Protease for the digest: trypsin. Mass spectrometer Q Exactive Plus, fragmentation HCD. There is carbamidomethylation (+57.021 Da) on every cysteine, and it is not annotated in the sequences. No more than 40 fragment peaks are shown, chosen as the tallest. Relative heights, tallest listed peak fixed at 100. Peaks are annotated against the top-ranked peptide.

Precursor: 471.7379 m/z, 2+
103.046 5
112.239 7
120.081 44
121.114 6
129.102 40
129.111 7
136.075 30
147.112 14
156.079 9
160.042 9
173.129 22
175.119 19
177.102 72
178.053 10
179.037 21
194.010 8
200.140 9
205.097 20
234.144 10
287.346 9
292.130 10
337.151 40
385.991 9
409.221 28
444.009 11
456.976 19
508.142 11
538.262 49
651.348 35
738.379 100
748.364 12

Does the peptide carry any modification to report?
No.

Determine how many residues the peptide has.
Number of residues: 8.

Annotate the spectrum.
  175.119 y1
  409.221 y3
  538.262 y4
  651.348 y5
  738.379 y6
  205.097 b2
  292.130 b3
  177.102 a2
  120.081 F immonium

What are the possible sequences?
  GFSLESFR | 99%

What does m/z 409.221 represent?
The peak at m/z 409.221 comes from y3, that is, the last 3 residues (SFR), charge 1+.

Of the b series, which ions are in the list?
b2 and b3.

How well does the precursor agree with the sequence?
m/z calculated: 471.7376. Resulting error: +0.6 ppm.